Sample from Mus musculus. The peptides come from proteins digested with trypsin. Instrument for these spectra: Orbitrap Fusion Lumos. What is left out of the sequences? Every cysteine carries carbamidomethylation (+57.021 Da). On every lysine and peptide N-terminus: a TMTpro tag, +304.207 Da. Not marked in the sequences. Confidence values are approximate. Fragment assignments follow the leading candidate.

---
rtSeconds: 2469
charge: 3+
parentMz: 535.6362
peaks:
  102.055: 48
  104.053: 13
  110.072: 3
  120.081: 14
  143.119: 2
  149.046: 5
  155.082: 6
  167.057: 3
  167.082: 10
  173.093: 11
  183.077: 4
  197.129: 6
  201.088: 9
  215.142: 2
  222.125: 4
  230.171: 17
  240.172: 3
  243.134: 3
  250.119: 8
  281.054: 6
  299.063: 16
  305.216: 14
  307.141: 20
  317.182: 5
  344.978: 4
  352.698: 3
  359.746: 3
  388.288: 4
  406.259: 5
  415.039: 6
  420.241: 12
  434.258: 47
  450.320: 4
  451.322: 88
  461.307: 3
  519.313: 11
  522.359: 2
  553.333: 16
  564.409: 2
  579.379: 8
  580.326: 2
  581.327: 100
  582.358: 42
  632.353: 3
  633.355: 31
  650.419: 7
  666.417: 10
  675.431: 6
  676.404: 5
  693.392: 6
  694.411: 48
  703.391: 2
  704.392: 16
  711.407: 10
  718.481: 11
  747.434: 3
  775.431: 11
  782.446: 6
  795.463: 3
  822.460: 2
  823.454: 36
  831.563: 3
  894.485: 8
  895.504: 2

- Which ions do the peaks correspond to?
  451.322 = y1 +K | 582.358 = y2 +M | 711.407 = y3 +E | 782.446 = y4 +A | 434.258 = b1 +E | 581.327 = b2 +F | 694.411 = b3 +I | 823.454 = b4 +E | 894.485 = b5 +A | 693.392 = y3-H2O | 676.404 = b3-H2O | 406.259 = a1 | 553.333 = a2 | 666.417 = a3 | 795.463 = a4 | 173.093 = EA-CO internal | 183.077 = EA-H2O internal | 201.088 = EA internal | 243.134 = IE internal | 102.055 = immonium E | 104.053 = immonium M | 120.081 = immonium F | 305.216 = cleaved tag

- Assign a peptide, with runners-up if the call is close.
  EFIEAEMK (99%)

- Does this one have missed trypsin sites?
  None were missed.

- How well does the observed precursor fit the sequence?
  Computed m/z 535.6332, giving +5.7 ppm error.